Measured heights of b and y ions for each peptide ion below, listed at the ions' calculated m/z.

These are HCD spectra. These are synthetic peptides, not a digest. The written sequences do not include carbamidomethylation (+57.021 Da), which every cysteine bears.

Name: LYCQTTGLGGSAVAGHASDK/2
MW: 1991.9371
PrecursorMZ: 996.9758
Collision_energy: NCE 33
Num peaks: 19
262.140 7 y2
277.155 30 b2
349.172 18 y3
420.209 37 y4
437.185 32 b3
557.268 31 y5
565.244 7 b4
614.289 52 y6
666.292 8 b5
685.326 65 y7
784.395 24 y8
855.432 16 y9
942.464 16 y10
999.485 27 y11
1056.507 100 y12
1169.591 30 y13
1226.612 67 y14
1327.660 40 y15
1428.708 30 y16

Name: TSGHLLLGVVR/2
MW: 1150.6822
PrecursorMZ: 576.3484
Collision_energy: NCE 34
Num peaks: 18
175.119 57 y1
189.087 2 b2
274.187 11 y2
373.256 2 y3
383.167 37 b4
430.277 37 y4
453.798 27 y8++
482.309 9 y9++
496.251 23 b5
525.825 12 y10++
543.361 50 y5
609.336 13 b6
656.445 99 y6
722.420 2 b7
769.529 100 y7
779.441 3 b8
906.588 7 y8
963.610 12 y9

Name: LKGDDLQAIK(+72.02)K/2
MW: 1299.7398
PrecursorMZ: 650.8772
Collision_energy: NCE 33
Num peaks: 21
147.113 17 y1
242.186 18 b2
299.208 2 b3
347.229 70 y2
385.706 1 b7++
414.235 5 b4
421.224 2 b8++
460.313 18 y3
529.262 7 b5
531.350 21 y4
594.335 47 y10++
659.409 9 y5
770.404 4 b7
772.493 16 y6
841.441 18 b8
887.520 11 y7
954.525 13 b9
1002.547 13 y8
1059.568 100 y9
1154.642 4 b10
1187.663 4 y10